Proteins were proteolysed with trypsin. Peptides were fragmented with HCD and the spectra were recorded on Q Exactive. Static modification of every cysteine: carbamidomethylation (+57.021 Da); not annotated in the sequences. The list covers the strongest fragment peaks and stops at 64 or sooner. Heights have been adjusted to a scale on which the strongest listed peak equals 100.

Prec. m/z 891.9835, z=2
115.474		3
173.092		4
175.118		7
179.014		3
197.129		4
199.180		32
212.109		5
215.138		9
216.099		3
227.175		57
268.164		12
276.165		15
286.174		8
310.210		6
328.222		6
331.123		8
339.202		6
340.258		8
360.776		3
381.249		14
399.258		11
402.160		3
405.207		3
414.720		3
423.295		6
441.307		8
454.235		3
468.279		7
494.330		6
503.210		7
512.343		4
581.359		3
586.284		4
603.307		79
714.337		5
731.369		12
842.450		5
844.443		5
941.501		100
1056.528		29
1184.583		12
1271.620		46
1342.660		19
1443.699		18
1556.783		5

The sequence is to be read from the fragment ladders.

The precursor ion (m/z 891.9835, charge 2+) has a neutral mass of 1781.952 Da.

y ladder, read from the C-terminal end, beginning with water plus a proton (19.018):
y1 175.118: +156.100 = R
y2 276.165: +101.047 = T
y3 405.207: +129.042 = E
y5 603.307: +198.100 = a gap (could be P + T, in either order)
y6 731.369: +128.062 = Q
y7 844.443: +113.074 = L/I
y8 941.501: +97.058 = P
y9 1056.528: +115.027 = D
y10 1184.583: +128.055 = Q
y11 1271.620: +87.037 = S
y12 1342.660: +71.040 = A
y13 1443.699: +101.039 = T
y14 1556.783: +113.084 = L/I
Last y -> MH+ (whole peptide): 226.18 = maybe L/I + L/I

The b-ion series, read from the N-terminus, with a start of 1.007 (one proton):
b2 227.175: +226.168 = maybe L/I + L/I
b3 340.258: +113.083 = L/I
b4 441.307: +101.049 = T
b5 512.343: +71.036 = A
b? 842.450: +330.107 = a gap of unknown composition

Sequence with mass gaps: [226.168]LTASQDPLQ[198.100]ETR. L stands for leucine or isoleucine, which have the same mass.

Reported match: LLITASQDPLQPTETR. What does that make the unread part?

Gap 226.168 -> LL (226.168)
Gap 198.100 -> PT (198.100)
Whole peptide: calculated 1781.952 Da, measured 1781.952.

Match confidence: 0.99
What each peak is: 175.118 (y1), 276.165 (y2), 405.207 (y3), 603.307 (y5), 731.369 (y6), 844.443 (y7), 941.501 (y8), 1056.528 (y9), 1184.583 (y10), 1271.620 (y11), 1342.660 (y12), 1443.699 (y13), 1556.783 (y14), 227.175 (b2), 340.258 (b3), 441.307 (b4), 512.343 (b5), 842.450 (b8), 586.284 (y5-17), 714.337 (y6-17), 423.295 (b4-18), 494.330 (b5-18), 581.359 (b6-18), 199.180 (a2), 173.092 (TA internal), 197.129 (IT-18 internal), 215.138 (IT internal), 216.099 (SQ internal), 268.164 (ITA-18 internal), 286.174 (ITA internal), 310.210 (LIT-18 internal), 328.222 (LIT internal), 331.123 (SQD internal), 339.202 (PLQ internal), 399.258 (LITA internal), 402.160 (ASQD internal)